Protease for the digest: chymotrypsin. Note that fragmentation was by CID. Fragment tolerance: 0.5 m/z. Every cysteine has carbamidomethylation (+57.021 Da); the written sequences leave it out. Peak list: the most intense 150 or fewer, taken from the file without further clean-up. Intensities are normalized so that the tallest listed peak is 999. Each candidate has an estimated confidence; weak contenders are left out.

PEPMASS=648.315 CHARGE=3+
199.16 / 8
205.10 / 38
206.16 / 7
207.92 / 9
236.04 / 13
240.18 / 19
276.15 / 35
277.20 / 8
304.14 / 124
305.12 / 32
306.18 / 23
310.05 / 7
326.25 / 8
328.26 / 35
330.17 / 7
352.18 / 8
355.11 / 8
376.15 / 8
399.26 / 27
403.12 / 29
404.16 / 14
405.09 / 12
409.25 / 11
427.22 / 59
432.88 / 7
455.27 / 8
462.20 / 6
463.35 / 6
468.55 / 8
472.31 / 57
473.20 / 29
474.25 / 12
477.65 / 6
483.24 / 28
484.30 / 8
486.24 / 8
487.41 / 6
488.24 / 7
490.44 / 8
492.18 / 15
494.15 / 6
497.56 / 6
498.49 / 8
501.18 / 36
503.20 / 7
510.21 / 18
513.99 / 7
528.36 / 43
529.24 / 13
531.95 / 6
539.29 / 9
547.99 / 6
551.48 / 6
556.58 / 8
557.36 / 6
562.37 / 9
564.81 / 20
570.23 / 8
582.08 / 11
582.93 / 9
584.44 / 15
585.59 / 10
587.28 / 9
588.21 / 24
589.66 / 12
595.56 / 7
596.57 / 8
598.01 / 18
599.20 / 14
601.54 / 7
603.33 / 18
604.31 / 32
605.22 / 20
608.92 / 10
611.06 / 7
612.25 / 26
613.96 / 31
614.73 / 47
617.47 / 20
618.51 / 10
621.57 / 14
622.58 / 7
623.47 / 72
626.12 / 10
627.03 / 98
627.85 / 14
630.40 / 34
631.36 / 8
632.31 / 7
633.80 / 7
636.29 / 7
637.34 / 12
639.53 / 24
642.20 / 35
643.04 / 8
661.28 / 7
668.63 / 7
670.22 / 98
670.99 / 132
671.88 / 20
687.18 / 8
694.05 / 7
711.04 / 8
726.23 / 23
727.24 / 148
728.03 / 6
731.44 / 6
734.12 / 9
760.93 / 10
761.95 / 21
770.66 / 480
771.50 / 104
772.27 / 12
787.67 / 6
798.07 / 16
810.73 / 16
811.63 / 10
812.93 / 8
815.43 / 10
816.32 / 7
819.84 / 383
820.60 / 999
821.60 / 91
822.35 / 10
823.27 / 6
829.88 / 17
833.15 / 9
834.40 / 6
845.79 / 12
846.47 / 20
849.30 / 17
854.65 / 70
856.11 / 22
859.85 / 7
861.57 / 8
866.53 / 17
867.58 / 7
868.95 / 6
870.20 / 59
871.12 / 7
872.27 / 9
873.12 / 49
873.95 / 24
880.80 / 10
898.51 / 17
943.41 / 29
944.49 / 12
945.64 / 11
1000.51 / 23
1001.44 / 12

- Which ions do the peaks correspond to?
  820.60 (y16-H2O++), 854.65 (b17++), 873.12 (y17++)

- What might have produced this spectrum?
  TPSSGKSAVQGPPERDLCG, 0.90; else QQMLEVHQFAQEAVVAD, 0.05
More than one sequence is compatible with the scan.

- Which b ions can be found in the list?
  b17.